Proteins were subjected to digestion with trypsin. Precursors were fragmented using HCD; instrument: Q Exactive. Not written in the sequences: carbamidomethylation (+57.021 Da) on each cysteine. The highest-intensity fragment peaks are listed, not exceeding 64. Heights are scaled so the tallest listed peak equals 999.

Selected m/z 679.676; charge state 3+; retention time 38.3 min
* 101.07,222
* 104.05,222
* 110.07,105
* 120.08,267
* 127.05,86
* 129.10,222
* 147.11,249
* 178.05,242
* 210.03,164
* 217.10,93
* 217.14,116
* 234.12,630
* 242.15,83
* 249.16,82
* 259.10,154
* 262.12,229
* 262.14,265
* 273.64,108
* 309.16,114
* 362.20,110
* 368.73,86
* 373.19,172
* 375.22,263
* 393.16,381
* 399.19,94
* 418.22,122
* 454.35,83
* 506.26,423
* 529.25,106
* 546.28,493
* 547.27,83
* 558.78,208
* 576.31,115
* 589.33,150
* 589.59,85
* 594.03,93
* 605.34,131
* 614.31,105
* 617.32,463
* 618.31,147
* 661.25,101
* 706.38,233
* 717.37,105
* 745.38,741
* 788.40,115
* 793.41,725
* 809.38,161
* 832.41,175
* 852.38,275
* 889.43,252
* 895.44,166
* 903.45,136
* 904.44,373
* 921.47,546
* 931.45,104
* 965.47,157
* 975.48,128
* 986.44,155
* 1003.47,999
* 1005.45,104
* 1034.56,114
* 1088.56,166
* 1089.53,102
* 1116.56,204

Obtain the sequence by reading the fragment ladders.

The precursor, m/z 679.676 with charge state 3+, has neutral mass 2036.006 Da.

The y-ion series, read from the C-terminus, with a start of 19.018 (water plus a proton):
y1 147.11: +128.09 = K
y2 262.14: +115.03 = D
y3 375.22: +113.08 = L/I
y4 506.26: +131.04 = M
y5 605.34: +99.08 = V
y6 706.38: +101.04 = T
y7 793.41: +87.03 = S
y8 921.47: +128.06 = Q
y9 1034.56: +113.09 = L/I
Step from the final y ion to the whole peptide (MH+): 1002.45 = an unresolved gap

b ladder as read from the N-terminus, with a proton (1.007) as the base:
b ion 418.22: +417.21 = an unresolved gap
b ion 546.28: +128.06 = Q
b ion 617.32: +71.04 = A
b ion 745.38: +128.06 = Q
b ion 832.41: +87.03 = S
b ion 889.43: +57.02 = G
b ion 1003.47: +114.04 = N
b ion 1116.56: +113.09 = L/I

These singly charged ions give only part of the sequence: <gap 417.21>QAQSGNLQSTVMLDK. L stands for leucine or isoleucine, which have the same mass.

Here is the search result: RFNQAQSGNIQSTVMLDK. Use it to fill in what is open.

Gap 417.21 -> RFN (417.212)
Calculated mass 2036.011 Da; observed 2036.006 Da.

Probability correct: 99%
Peaks accounted for: 147.11 y1, 262.14 y2, 375.22 y3, 506.26 y4, 605.34 y5, 706.38 y6, 793.41 y7, 921.47 y8, 1034.56 y9, 418.22 b3, 546.28 b4, 273.64 b4^2+, 617.32 b5, 309.16 b5^2+, 745.38 b6, 373.19 b6^2+, 832.41 b7, 889.43 b8, 1003.47 b9, 1116.56 b10, 558.78 b10^2+, 129.10 y1-18, 904.44 y8-17, 529.25 b4-17, 986.44 b9-17, 589.33 a5, 975.48 a9, 1088.56 a10, 234.12 internal-FN-28, 242.15 internal-IQ, 259.10 internal-SGN, 262.12 internal-FN, 101.07 immonium Q, 104.05 immonium M, 120.08 immonium F